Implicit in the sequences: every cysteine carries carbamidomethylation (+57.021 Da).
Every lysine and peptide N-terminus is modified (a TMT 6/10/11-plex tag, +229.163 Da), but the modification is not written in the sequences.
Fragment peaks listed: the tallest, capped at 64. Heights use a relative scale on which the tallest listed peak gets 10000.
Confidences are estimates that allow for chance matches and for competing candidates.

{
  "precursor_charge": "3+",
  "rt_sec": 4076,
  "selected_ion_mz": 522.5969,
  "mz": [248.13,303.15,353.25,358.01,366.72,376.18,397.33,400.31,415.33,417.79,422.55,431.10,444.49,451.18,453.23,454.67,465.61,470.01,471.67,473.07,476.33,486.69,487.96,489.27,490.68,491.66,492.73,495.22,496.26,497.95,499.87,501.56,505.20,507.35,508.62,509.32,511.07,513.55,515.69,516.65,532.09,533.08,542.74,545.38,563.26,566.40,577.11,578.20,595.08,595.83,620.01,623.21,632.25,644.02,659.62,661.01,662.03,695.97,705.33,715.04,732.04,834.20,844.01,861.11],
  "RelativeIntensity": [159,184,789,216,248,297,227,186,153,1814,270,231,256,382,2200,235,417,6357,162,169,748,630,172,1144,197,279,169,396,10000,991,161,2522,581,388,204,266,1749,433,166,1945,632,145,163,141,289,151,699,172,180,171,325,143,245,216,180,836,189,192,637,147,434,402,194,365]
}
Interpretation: FSLQEAENDQR [very strong, 99%]
Elemental formula: C63[13C]4H105N18[15N]O24; Calculated monoisotopic mass: 1564.7684 Da; Intensity explained: 26%; Protein: Protocadherin Fat 4 (Fat4, Q2PZL6); Protein's organism: Mus musculus; Measured neutral mass: 1564.769 Da; Stretches of unproven order: F1-L3, N8-D9, Q10-R11
Assignments: y4 532.09, y5 661.01, y6 732.04, y6^2+ 366.72, y7 861.11, y7^2+ 431.10, y8^2+ 495.22, b3 577.11, b4 705.33, b5 834.20, b6^2+ 453.23, b9^2+ 632.25, b5^2+ or y3 417.79, prec-H2O^3+ 516.65, y4 isotope 533.08, b3 isotope 578.20, y5 isotope 662.03

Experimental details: organism=Mus musculus. The protein sample was treated with trypsin for digestion. Fragmented using CID. Fragments were measured at unit resolution, so match them within 0.5 m/z.